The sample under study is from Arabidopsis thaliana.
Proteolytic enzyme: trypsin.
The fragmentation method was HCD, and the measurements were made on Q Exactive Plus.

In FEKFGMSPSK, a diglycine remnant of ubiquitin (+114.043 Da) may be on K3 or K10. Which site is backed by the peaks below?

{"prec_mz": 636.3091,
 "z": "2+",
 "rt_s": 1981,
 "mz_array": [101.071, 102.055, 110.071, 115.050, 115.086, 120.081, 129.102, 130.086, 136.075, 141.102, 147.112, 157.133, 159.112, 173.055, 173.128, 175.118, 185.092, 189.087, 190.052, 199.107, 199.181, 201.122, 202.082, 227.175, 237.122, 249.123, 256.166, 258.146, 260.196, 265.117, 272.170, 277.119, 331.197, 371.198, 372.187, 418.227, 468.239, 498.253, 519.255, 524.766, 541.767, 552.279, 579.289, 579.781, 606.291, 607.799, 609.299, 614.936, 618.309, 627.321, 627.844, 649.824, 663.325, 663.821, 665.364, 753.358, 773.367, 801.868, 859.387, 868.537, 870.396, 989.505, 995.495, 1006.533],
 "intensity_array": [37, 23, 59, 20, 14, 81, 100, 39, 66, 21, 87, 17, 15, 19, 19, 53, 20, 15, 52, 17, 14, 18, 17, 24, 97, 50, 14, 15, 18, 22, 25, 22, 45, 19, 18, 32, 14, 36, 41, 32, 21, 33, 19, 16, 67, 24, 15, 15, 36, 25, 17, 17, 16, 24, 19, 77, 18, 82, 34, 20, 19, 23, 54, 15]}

There is a fit between y1 at 147.112, y6 at 606.291 and y7 at 753.358 and K3, and none between y1 at 147.112, y6 at 606.291 and y7 at 753.358 and K10. The peptide is FEK(gg)FGMSPSK, with the modification on K3.

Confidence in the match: firm
Ion assignments: imm(E) at 102.055 | imm(F) at 120.081 | y1-H2O at 129.102 | y1-NH3 at 130.086 | y1 at 147.112 | a2 at 249.123 | b2 at 277.119 | y3 at 331.197 | y4 at 418.227 | y8²⁺ at 498.253 | b3 at 519.255 | y6 at 606.291 | y7 at 753.358 | y8 at 995.495